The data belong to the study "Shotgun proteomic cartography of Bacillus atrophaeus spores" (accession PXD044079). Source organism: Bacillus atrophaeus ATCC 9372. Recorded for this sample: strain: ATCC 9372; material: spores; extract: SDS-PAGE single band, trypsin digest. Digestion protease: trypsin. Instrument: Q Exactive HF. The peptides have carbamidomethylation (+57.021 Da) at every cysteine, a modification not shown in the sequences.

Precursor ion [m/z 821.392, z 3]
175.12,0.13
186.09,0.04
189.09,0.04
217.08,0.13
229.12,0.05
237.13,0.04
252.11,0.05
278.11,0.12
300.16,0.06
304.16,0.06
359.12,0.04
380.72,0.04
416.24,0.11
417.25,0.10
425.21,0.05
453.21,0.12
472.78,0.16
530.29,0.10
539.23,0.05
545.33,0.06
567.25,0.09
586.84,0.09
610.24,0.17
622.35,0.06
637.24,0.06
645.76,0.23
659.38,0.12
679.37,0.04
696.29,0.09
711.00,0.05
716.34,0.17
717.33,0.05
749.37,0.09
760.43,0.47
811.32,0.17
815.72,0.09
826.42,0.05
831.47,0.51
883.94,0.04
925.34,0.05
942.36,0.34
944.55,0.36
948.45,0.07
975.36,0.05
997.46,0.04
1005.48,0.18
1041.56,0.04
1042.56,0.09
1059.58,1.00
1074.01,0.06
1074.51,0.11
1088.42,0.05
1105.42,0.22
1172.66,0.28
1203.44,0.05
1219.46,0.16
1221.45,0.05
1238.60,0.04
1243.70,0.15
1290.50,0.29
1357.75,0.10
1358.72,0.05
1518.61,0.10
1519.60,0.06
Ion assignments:
- 175.12: y1 +R
- 304.16: y2 +E
- 417.25: y3 +L
- 545.33: y4 +K
- 659.38: y5 +N
- 760.43: y6 +T
- 380.72: y6^2
- 831.47: y7 +A
- 416.24: y7^2
- 944.55: y8 +L
- 472.78: y8^2
- 1059.58: y9 +D
- 530.29: y9^2
- 1172.66: y10 +I
- 586.84: y10^2
- 1243.70: y11 +A
- 622.35: y11^2
- 1357.75: y12 +N
- 679.37: y12^2
- 826.42: y14^2 +MY
- 883.94: y15^2 +D
- 948.45: y16^2 +E
- 1005.48: y17^2 +N
- 1074.01: y18^2 +H
- 716.34: y18^3
- 749.37: y19^3 +V
- 217.08: b2 +SE
- 453.21: b4 +VH
- 567.25: b5 +N
- 696.29: b6 +E
- 811.32: b7 +D
- 942.36: b8 +M
- 1105.42: b9 +Y
- 1219.46: b10 +N
- 610.24: b10^2
- 1290.50: b11 +A
- 645.76: b11^2
- 1518.61: b13 +ID
- 1041.56: y9-H2O
- 1042.56: y9-NH3
- 925.34: b8-NH3
- 637.24: b11-NH3^2
- 189.09: a2
- 425.21: a4
- 815.72: p-NH3^3
- 186.09: int. NA
- 229.12: int. EV
- 237.13: int. VH
- 252.11: int. HN
- 278.11: int. YN
- 300.16: int. AID
- 359.12: int. NED
- 1074.51: y18^2 13C
Candidate sequences:
1. SEVHNEDMYNAIDLATNKLER	0.99
Mods: none
Chemical formula: C103H164N30O38S
Monoisotopic mass: 2461.1544 Da
Backbone bonds with an ion: 19 of 20
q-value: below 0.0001
From protein: Ribosome hibernation promoting factor (hpf, A0ABM5M1D2)
Position in protein: 66-86
Protein's organism: Bacillus atrophaeus
Order not shown by the fragments: S1-E2